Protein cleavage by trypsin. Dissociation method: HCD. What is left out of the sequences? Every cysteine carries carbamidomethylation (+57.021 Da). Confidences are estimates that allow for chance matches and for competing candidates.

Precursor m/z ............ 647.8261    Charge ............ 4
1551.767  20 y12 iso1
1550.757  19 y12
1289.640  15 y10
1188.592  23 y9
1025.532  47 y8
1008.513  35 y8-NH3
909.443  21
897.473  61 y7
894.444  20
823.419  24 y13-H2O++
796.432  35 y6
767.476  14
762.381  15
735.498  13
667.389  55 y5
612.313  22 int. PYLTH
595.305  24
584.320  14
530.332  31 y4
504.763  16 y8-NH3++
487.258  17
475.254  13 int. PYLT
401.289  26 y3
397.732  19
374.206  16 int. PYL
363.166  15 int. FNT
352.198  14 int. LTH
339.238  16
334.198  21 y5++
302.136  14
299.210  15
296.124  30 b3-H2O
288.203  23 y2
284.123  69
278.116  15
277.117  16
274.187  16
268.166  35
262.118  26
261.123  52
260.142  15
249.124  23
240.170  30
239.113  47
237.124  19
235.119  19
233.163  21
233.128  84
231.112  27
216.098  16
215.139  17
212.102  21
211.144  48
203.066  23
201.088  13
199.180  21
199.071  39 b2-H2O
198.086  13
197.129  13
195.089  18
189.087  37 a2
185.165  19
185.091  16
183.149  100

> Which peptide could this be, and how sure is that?
1. ESPYLTHPIFNTYQTEHELLR (prob. 0.99)

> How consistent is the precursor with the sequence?
By calculation the m/z is 647.8250, which means an error of +1.8 ppm.

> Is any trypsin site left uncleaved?
There are none.

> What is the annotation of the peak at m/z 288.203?
At m/z 288.203: y2, corresponding to the last 2 residues (LR), charge 1+.

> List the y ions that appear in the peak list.
y2, y3, y4, y5, y6, y7, y8, y9, y10 and y12.